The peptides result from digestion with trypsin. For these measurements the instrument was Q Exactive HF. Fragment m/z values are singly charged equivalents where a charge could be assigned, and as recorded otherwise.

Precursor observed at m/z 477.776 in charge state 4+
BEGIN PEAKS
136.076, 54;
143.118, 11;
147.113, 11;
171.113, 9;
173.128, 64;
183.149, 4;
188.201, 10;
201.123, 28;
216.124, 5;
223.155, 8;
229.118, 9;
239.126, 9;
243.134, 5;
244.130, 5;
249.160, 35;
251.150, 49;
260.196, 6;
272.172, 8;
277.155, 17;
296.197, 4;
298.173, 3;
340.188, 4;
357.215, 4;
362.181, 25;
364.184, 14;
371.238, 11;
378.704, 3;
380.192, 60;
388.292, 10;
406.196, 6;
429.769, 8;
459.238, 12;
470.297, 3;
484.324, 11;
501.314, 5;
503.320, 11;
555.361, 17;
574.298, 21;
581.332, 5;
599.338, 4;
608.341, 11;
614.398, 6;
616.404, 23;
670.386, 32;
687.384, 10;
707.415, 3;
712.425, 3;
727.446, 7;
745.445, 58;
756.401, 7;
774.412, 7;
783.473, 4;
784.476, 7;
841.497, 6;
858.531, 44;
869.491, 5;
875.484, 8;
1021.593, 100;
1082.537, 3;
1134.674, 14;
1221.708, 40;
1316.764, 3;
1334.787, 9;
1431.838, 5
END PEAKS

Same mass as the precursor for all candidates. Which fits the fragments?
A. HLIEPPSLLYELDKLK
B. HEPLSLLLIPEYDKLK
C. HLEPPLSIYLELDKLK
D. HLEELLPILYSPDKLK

The answer is HLEPPLSIYLELDKLK, option C.

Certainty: 0.99
Peak assignments:
ion	m/z
y1+	147.113
y2+	260.196
y3+	388.292
y4+	503.320
y5+	616.404
y6+	745.445
y7+	858.531
y7++	429.769
y8+	1021.593
y9+	1134.674
y10+	1221.708
y11+	1334.787
y12+	1431.838
b2+	251.150
b3+	380.192
b4++	239.126
b5+	574.298
b6+	687.384
b7+	774.412
y7-NH3+	841.497
y12-H2O++	707.415
b3-H2O+	362.181
b4-H2O+	459.238
b7-H2O+	756.401
b7-H2O++	378.704
b8-H2O+	869.491
a2+	223.155
internal LS-CO	173.128
internal LS	201.123
internal LD	229.118
internal LE	243.134
internal DK	244.130
internal IY-CO	249.160
internal IY	277.155
internal LEP	340.188
internal LDK	357.215
internal SIY	364.184
internal YLE	406.196
internal LDKL	470.297
imm Y	136.076